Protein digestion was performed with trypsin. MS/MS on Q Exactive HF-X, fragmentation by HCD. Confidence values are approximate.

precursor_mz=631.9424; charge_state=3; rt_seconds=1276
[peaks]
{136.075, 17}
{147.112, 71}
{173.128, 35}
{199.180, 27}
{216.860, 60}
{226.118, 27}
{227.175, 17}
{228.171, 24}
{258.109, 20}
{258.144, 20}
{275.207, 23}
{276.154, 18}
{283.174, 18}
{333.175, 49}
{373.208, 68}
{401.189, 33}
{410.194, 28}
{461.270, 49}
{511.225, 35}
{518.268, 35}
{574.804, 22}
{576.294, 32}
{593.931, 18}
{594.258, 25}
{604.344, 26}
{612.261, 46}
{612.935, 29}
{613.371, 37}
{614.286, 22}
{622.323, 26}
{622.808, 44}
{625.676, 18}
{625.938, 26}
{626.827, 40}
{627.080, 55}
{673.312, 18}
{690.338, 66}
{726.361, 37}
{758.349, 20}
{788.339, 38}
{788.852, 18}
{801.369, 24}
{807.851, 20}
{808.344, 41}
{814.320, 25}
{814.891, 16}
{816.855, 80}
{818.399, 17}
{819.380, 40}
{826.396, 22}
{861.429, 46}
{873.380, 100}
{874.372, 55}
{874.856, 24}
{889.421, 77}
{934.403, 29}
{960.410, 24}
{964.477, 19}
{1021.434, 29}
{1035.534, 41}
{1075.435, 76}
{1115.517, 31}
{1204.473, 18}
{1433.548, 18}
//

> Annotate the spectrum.
147.11 y1 +K; 276.15 y2 +E; 333.18 y3 +G; 461.27 y4 +K; 576.29 y5 +D; 690.34 y6 +N; 819.38 y7 +E; 410.19 y7^2+; 934.40 y8 +D; 1021.43 y9 +S; 511.23 y9^2+; 788.34 y14^2+; 816.86 y15^2+ +G; 593.93 y16^3+ +F; 612.94 y17^3+ +G; 758.35 b8; 873.38 b9 +D; 960.41 b10 +S; 1075.44 b11 +D; 1204.47 b12 +E; 1433.55 b14 +ND; 258.14 y2-18; 673.31 y6-17; 801.37 y7-18; 401.19 y7-18^2+; 807.85 y15-18^2+; 808.34 y15-17^2+; 625.94 parent-18^3+

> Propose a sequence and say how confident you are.
1. GGFGPRDADSDENDKGEK	0.99
Another precursor seems to contribute: NRNLGGNYPEK, 2+, precursor 631.32. Ions: 373.21 y3; 726.36 b7; 889.42 b8; 1115.52 b10